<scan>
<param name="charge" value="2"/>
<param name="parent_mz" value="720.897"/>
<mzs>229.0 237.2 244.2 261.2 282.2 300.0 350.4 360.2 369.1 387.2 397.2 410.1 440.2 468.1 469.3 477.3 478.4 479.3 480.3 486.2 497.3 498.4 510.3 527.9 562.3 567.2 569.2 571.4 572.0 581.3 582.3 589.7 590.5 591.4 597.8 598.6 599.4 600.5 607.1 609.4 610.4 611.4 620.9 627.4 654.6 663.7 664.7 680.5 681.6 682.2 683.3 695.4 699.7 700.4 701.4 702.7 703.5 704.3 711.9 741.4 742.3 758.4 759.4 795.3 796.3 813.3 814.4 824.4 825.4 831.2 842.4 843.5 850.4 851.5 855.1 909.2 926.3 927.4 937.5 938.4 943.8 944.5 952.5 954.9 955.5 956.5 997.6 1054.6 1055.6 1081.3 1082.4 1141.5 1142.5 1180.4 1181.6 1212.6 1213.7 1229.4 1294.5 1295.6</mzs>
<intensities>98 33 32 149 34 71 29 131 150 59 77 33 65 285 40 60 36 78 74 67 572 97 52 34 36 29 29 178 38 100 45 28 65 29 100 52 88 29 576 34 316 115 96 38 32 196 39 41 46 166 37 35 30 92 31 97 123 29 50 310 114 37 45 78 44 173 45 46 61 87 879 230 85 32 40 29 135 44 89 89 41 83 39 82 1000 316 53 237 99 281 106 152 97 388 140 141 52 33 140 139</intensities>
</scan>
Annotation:
261.2 → y2
360.2 → y3
497.3 → y4
610.4 → y5
741.4 → y6
842.4 → y7
955.5 → y8
1054.6 → y9
1141.5 → y10
1212.6 → y11
607.1 → y11^2
229.0 → b2
300.0 → b3
387.2 → b4
486.2 → b5
599.4 → b6
700.4 → b7
831.2 → b8
944.5 → b9
1081.3 → b10
1180.4 → b11
1294.5 → b12
244.2 → y2-NH3
479.3 → y4-H2O
824.4 → y7-H2O
825.4 → y7-NH3
937.5 → y8-H2O
282.2 → b3-H2O
369.1 → b4-H2O
468.1 → b5-H2O
581.3 → b6-H2O
682.2 → b7-H2O
813.3 → b8-H2O
926.3 → b9-H2O
571.4 → y10^2 or a6
469.3 → b5-H2O isotope
498.4 → y4 isotope
582.3 → b6-H2O isotope
600.5 → b6 isotope
611.4 → y5 isotope
683.3 → b7-H2O isotope
701.4 → b7 isotope
742.3 → y6 isotope
814.4 → b8-H2O isotope
843.5 → y7 isotope
927.4 → b9-H2O isotope
956.5 → y8 isotope
1055.6 → y9 isotope
1082.4 → b10 isotope
1142.5 → y10 isotope
1181.6 → b11 isotope
1213.7 → y11 isotope
1295.6 → b12 isotope
Sequence: DIASVLTMLHVNK - secure, 99%
Mods: none; Explained intensity: 79%; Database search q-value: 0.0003; Observed mass: 1439.779 Da

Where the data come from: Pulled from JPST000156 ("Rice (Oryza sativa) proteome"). Sample species: Oryza sativa. Experimental condition: material: undifferentiated cultured cells; extract: tryptic digest. The proteins had been digested by trypsin. Data acquired on LTQ Orbitrap. Low-resolution MS/MS; allow 0.5 m/z on fragment masses.